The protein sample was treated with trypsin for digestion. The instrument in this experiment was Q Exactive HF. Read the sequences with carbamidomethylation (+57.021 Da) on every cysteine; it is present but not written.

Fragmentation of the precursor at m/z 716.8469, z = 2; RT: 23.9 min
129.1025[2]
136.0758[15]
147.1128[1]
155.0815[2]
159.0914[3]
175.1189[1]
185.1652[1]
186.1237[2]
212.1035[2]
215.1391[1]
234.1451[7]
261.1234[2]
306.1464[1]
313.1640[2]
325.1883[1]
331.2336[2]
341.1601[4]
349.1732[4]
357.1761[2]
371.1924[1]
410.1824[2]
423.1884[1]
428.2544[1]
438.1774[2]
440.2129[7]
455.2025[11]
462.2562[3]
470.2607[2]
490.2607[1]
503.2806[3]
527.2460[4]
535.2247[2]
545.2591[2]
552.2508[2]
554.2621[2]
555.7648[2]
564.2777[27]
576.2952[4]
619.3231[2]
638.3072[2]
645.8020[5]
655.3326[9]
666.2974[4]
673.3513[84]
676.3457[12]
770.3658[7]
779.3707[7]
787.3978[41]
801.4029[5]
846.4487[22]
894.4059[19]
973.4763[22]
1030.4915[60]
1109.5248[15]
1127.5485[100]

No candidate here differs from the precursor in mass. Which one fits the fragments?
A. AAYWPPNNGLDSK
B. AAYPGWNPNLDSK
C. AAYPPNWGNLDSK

B
Matched b and y fragment ions: 8 for A, 13 for B and 10 for C.

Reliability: high
Interpreted peaks:
129.1025 → y1-18
136.0758 → immonium Y
147.1128 → y1
155.0815 → int PG
159.0914 → immonium W
212.1035 → int NP
234.1451 → y2
261.1234 → int YP
306.1464 → b3
325.1883 → int PNL
341.1601 → int PGW
349.1732 → y3
440.2129 → int PNLD
455.2025 → int PGWN
462.2562 → y4
527.2460 → int PNLDS
555.7648 → y10-17^2
564.2777 → y10^2
576.2952 → y5
645.8020 → y11^2
655.3326 → y6-18
666.2974 → int PGWNPN
673.3513 → y6
770.3658 → y7-17
787.3978 → y7
973.4763 → y8
1030.4915 → y9
1109.5248 → y10-18
1127.5485 → y10